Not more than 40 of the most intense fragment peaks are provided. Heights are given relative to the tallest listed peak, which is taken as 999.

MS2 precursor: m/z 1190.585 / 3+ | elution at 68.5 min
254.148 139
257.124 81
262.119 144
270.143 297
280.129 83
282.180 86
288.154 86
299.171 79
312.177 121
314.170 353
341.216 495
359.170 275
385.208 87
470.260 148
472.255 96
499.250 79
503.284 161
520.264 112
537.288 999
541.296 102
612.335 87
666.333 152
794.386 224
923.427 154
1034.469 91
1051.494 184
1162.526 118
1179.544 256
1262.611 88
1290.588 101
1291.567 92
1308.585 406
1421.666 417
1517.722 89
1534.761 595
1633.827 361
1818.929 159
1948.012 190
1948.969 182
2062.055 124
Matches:
#1 NILEAAFNTNYEEIEK(+57.02)VLLEQQEQEPQHR (moderate)
Annotated peaks: {"y4": 537.288, "y12": 1534.761, "b3": 341.216, "y11": 1421.666, "y10": 1308.585, "y13": 1633.827, "internal-LEA": 314.170, "y9": 1179.544, "y6": 794.386, "y15": 1948.012, "y8": 1051.494, "y14": 1818.929, "y7": 923.427, "y5": 666.333, "b4": 470.260, "internal-FN": 262.119, "y2": 312.177, "y9-NH3": 1162.526, "y4-NH3": 520.264, "b5": 541.296, "y10-H2O": 1290.588, "y10-NH3": 1291.567, "y8-NH3": 1034.469, "y12-NH3": 1517.722, "b6": 612.335, "internal-LEAA": 385.208, "internal-QQ": 257.124, "internal-LEQQ": 499.250}

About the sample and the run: Proteins were proteolysed with trypsin. The spectra were recorded with HCD fragmentation.